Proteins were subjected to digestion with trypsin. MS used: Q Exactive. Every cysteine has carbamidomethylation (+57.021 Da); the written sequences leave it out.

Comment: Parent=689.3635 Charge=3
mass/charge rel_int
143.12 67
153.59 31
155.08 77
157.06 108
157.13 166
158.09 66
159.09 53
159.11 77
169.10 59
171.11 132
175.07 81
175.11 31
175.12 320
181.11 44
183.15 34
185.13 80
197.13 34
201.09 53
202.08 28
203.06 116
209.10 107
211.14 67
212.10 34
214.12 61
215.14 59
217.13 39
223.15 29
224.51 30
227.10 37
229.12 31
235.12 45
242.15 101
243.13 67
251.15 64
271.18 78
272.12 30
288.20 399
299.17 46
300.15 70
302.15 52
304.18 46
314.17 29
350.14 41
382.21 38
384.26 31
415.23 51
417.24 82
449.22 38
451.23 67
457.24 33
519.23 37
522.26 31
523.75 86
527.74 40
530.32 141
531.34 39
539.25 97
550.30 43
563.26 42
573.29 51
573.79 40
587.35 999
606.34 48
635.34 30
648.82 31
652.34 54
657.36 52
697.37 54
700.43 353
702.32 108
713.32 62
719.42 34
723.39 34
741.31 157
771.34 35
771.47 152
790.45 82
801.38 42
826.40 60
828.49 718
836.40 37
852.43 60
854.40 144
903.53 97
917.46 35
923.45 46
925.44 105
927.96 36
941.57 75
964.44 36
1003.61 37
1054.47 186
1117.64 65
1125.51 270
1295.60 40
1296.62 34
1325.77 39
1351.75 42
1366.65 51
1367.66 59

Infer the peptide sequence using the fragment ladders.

Charge 3+ and m/z 689.3635 put the neutral mass of the precursor at 2065.069 Da.

In the y series, reading runs from the C-terminus and begins at water plus a proton (19.018):
y1 175.12: +156.10 = R
y2 288.20: +113.08 = L/I
y3 417.24: +129.04 = E
y4 530.32: +113.08 = L/I
y5 587.35: +57.03 = G
y6 700.43: +113.08 = L/I
y7 771.47: +71.04 = A
y8 828.49: +57.02 = G
y9 941.57: +113.08 = L/I
y 1325.77: +384.20 = residues not identified by this step
MH+ minus the last y ion: 740.31 = residues not identified by this step

b series | from N-terminus | start H+ (1.007):
b2 203.06: +202.05 = possibly D + S
b 741.31: +538.25 = residues not identified by this step
b 854.40: +113.09 = L/I
b 925.44: +71.04 = A
b 1054.47: +129.03 = E
b 1125.51: +71.04 = A
b 1295.60: +170.09 = possibly A + V, or G + L/I
b 1366.65: +71.05 = A

Sequence with mass gaps: [202.05 Da][538.25 Da]LAEALGALGLELR. Any L could be I.

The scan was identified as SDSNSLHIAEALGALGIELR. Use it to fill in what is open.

202.05 = SD (calculated 202.059)
538.25 = SNSLH (calculated 538.250)
Its calculated mass is 2065.080 Da, and the precursor gives 2065.069.

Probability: 99%
Identified fragments:
internal LG-CO 143.12
internal IA-CO 157.13
y1-NH3 158.09
internal LG 171.11
a2 175.07
y1 175.12
internal IA 185.13
internal AE 201.09
internal SN 202.08
b2 203.06
internal IE-CO 215.14
internal LH-CO 223.15
internal ALG 242.15
internal IE 243.13
internal LH 251.15
y2-NH3 271.18
internal AEA 272.12
y2 288.20
internal GALG 299.17
internal GIE 300.15
internal IAE 314.17
y3 417.24
internal HIAE 451.23
b10-NH3^2+ 519.23
b10^2+ 527.74
y4 530.32
b11^2+ 563.26
y5 587.35
y6 700.43
a7 713.32
b7 741.31
y7 771.47
a8 826.40
y8 828.49
b8 854.40
b9 925.44
y9 941.57
b10 1054.47
b11 1125.51
b13 1295.60
y13 1325.77
b14 1366.65
b14 M+1 1367.66
Looks chimeric with: SVPGFLIEPYYVYYSNR/3 at m/z 689.68, with y4 539.25, y5 702.32, y6 801.38, y7 964.44